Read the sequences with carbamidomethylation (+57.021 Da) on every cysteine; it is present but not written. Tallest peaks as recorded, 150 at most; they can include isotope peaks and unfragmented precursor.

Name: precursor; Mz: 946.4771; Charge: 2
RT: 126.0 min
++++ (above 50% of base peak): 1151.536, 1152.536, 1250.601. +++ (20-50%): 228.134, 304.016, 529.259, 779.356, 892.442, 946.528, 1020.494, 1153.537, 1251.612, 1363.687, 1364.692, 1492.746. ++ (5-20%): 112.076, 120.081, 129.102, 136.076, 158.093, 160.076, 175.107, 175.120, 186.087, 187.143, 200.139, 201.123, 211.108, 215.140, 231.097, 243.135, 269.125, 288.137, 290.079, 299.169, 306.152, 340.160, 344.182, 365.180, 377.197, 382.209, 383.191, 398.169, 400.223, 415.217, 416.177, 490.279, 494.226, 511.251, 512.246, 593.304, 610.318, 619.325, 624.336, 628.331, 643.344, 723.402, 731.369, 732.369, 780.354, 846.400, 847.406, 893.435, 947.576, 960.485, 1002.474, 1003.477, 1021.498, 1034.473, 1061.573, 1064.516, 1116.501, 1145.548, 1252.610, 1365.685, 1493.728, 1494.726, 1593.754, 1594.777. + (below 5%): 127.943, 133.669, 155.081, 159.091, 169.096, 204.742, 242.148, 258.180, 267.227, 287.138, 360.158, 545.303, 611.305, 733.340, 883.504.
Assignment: INATELVMQICELAMR
Confidence: firm, 99%
Other contenders: none in contention
Chemical formula: C79H138N22O25S3; Matched intensity: 66%; Cleavages seen: 13 of 15; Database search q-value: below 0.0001; Species: Helicobacter cinaedi; Precursor neutral mass: 1890.940 Da; Stretches of unproven order: I1-N2, A14-M15
Peak identities:
mz,ion
175.120,y1
377.197,y3
490.279,y4
619.325,y5
779.356,y6
892.442,y7
1020.494,y8
1151.536,y9
1250.601,y10
1363.687,y11
1492.746,y12
1593.754,y13
228.134,b2
299.169,b3
400.223,b4
529.259,b5
158.093,y1-NH3
1002.474,y8-H2O
1003.477,y8-NH3
211.108,b2-NH3
382.209,b4-H2O
383.191,b4-NH3
511.251,b5-H2O
624.336,b6-H2O
723.402,b7-H2O
200.139,a2
186.087,internal NA
215.140,internal EL-CO
231.097,internal TE
242.148,internal QI
243.135,internal EL
290.079,internal CE
344.182,internal TEL
415.217,internal ATEL
416.177,internal NATE
780.354,y6 isotope
1021.498,y8 isotope
1152.536,y9 isotope
1153.537,y9 2nd isotope
1251.612,y10 isotope
1252.610,y10 2nd isotope
1364.692,y11 isotope
1365.685,y11 2nd isotope

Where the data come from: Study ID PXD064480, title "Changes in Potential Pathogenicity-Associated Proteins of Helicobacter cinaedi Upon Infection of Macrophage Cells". The biological material was derived from Helicobacter cinaedi CCUG 18818 = ATCC BAA-847. Sample conditions: strain: ATCC BAA-847. For digestion, trypsin was used. Measured on Q Exactive HF.